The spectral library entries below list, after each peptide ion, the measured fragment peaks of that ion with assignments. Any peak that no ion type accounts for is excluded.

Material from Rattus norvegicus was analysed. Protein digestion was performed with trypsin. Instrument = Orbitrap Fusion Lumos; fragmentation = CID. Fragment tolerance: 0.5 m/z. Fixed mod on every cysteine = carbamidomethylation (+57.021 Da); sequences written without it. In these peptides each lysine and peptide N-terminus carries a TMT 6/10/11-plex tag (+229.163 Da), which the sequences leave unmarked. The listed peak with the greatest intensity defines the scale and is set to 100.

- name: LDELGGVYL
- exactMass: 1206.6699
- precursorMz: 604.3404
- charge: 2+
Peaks
295.2(37) = y2
376.2(11) = y3-H2O
458.3(2) = b2
587.3(9) = b3
595.4(33) = precursor-H2O 2+
700.3(4) = b4
757.4(2) = b5
814.5(3) = b6
913.5(100) = b7
914.5(3) = b7 13C
1076.5(4) = b8
Probability: 99%

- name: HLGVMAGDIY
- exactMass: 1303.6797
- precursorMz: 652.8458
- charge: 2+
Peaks
295.2(2) = y2
384.3(2) = b5 2+
419.7(4) = b6 2+
480.4(2) = b2
505.7(100) = b8 2+
562.3(45) = b9 2+
608.3(6) = a4
636.4(7) = b4
637.3(2) = b4 13C
643.9(10) = precursor-H2O 2+
767.4(7) = b5
838.5(5) = b6
1010.5(10) = b8
Probability: 99%

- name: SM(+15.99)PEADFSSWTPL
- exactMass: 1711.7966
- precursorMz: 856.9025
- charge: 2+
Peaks
330.2(11) = y3
464.2(4) = b2
761.3(3) = b5
847.9(36) = precursor-H2O 2+
876.4(3) = b6
1023.5(8) = y9 or b7
1110.5(8) = b8
1179.6(2) = b9-H2O
1197.5(4) = b9
1249.6(3) = y11
1383.7(36) = b10
1484.7(100) = b11
1485.7(6) = b11 13C
Probability: 99%